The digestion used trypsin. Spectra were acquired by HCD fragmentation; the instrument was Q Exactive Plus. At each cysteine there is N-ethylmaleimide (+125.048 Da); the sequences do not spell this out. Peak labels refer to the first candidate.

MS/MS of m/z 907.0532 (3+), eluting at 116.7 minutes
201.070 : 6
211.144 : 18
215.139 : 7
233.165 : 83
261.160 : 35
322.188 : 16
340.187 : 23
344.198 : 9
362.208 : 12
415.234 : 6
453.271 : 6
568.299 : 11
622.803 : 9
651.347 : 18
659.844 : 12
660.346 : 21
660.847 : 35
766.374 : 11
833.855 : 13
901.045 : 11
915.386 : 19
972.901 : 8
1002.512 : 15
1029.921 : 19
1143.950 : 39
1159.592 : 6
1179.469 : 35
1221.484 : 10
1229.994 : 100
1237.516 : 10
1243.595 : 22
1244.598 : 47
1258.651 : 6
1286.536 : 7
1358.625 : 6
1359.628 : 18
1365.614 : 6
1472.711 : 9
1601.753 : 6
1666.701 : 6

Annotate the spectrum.
* 322.188 = y(2)
* 651.347 = y(5)
* 766.374 = y(6)
* 1237.516 = y(9)
* 1365.614 = y(10)
* 1666.701 = y(13)
* 833.855 = y(13)²⁺
* 915.386 = y(14)²⁺
* 972.901 = y(15)²⁺
* 1029.921 = y(16)²⁺
* 1143.950 = y(17)²⁺
* 1179.469 = y(18)²⁺
* 1229.994 = y(19)²⁺
* 1286.536 = y(20)²⁺
* 261.160 = b(2)
* 362.208 = b(3)
* 344.198 = b(3)-H2O
* 415.234 = b(4)-H2O
* 1221.484 = b(10)-H2O
* 233.165 = a(2)
* 901.045 = precursor-H2O³⁺
* 215.139 = LT internal

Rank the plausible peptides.
FLTACNDYGEDKCNEDSLEFR (confident, 99%)